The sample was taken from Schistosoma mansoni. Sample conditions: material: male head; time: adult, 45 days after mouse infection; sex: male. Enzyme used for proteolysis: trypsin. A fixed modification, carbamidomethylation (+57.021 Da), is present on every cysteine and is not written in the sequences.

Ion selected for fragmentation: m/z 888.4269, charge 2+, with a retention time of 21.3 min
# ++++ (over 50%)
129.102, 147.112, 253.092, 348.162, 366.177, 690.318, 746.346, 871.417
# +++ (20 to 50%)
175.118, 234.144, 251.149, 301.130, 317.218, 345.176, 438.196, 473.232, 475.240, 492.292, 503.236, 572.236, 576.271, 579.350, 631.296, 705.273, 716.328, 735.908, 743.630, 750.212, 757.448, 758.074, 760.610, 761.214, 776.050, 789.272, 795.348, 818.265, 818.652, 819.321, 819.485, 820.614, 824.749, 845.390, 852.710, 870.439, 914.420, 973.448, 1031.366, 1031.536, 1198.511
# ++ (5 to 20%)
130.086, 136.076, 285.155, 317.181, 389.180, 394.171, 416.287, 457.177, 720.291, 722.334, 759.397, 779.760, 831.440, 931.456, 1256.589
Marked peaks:
147.112 → y1 +K
234.144 → y2 +S
576.271 → y5 +NNN
690.318 → y6 +N
931.456 → y8 +QI
253.092 → b2 +HD
366.177 → b3 +L
503.236 → b4 +H
631.296 → b5 +Q
845.390 → b7 +VD
973.448 → b8 +Q
129.102 → y1-H2O
130.086 → y1-NH3
914.420 → y8-NH3
1256.589 → y11-NH3
348.162 → b3-H2O
475.240 → a4
457.177 → internal-NNNN
Sequences that fit: {"HDLHQVDQINNNNSK": "confident"}
Modified residues: none
Elemental formula: C72H114N26O27
Intensity explained: 37%
Backbone bonds with an ion: 10 of 14
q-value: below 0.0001
Protein: Rab GTPase domain-containing protein (A0A3Q0KDD7)
Protein's organism: Schistosoma mansoni